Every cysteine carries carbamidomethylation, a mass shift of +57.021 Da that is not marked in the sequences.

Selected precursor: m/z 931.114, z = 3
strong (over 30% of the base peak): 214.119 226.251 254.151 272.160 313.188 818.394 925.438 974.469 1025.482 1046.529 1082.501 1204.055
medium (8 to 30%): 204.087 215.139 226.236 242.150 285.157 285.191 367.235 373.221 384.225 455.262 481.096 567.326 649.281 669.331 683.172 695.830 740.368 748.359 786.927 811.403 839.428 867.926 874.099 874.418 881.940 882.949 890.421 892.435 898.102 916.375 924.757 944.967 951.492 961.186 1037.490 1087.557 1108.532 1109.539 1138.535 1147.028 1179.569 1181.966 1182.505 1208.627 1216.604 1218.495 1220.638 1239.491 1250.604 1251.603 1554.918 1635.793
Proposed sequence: GITINENGEEVGFNTEIYAAHEIDR
Chance of being right: 99%
Modifications: none; Intensity explained: 33%; Bond coverage: 14 of 24; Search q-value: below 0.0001
Ion assignments:
254.15 → b3-H2O
272.16 → b3
367.24 → b4-H2O
669.33 → y5
740.37 → y6
811.40 → y7
818.39 → y14^2+
867.93 → y15^2+
925.44 → p-NH3^3+
974.47 → y8
1025.48 → y18^2+
1082.50 → y19^2+
1087.56 → y9
1138.54 → b11-H2O
1147.03 → y20^2+
1204.06 → y21^2+
1216.60 → y10
1251.60 → b23^2+
1635.79 → y14

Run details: This sample is of Arabidopsis thaliana origin. Recorded for this sample: strain: Col-0; genotype: wild type; material: shoot; treatment: abscisic acid (ABA); dose: 50 µM; time: 90 min; extract: phosphopeptide enrichment (HAMMOC). Enzyme used for proteolysis: trypsin. Recorded with HCD fragmentation (instrument: Q Exactive).